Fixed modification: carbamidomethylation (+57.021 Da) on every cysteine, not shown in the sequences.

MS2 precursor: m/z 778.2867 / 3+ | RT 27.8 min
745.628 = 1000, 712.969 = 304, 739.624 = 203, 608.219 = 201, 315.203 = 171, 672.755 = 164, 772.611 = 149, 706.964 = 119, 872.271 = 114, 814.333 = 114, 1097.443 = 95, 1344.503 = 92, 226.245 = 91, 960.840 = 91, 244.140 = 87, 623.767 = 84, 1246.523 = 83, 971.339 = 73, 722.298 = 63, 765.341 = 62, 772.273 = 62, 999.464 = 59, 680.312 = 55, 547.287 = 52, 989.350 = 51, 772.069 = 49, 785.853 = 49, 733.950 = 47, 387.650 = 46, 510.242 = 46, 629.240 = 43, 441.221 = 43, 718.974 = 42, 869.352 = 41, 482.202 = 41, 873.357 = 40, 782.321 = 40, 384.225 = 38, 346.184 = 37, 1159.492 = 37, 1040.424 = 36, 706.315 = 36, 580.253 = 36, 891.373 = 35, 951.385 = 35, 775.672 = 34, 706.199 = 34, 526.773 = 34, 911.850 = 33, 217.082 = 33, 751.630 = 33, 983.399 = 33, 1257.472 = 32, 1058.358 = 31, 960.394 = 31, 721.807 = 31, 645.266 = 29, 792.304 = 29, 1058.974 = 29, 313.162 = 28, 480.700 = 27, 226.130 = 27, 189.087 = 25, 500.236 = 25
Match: RSS(ph)QS(ph)PSVSCGGNSHYS(ph)PAK (likely); else RS(ph)SQS(ph)PSVSCGGNSHYS(ph)PAK (long shot)
Precursor neutral mass: 2331.838 Da
Ion assignments (top candidate): 226.13 b2-18; 244.14 b2; 313.16 b3-98; 315.20 y3; 384.23 y4-98; 441.22 b4-98; 482.20 y4; 500.24 y10-98^2+; 547.29 y5-98; 580.25 y11-98^2+; 608.22 b5-98; 623.77 y12-98^2+; 629.24 y11^2+; 645.27 y5; 672.76 y12^2+; 706.20 b5; 745.63 precursor-98^3+; 765.34 y15-98^2+; 772.61 precursor-17^3+; 782.32 y6; 792.30 b7-98; 814.33 y15^2+; 869.35 y7; 872.27 b7-18; 891.37 b8-98; 960.84 b17-98^2+; 971.34 b8-18; 983.40 y8; 989.35 b8; 999.46 y10-98; 1040.42 y9; 1058.36 b18^2+; 1097.44 y10; 1159.49 y11-98; 1246.52 y12-98; 1257.47 y11; 1344.50 y12

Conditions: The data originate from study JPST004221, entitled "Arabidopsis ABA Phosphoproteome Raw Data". Organism(s): Arabidopsis thaliana. The sample: strain: Col-0; genotype: wild type; material: shoot; treatment: abscisic acid (ABA); dose: 50 µM; time: 90 min; extract: phosphopeptide enrichment (HAMMOC). The proteins were cleaved with trypsin. The fragmentation method was HCD, and the measurements were made on Q Exactive.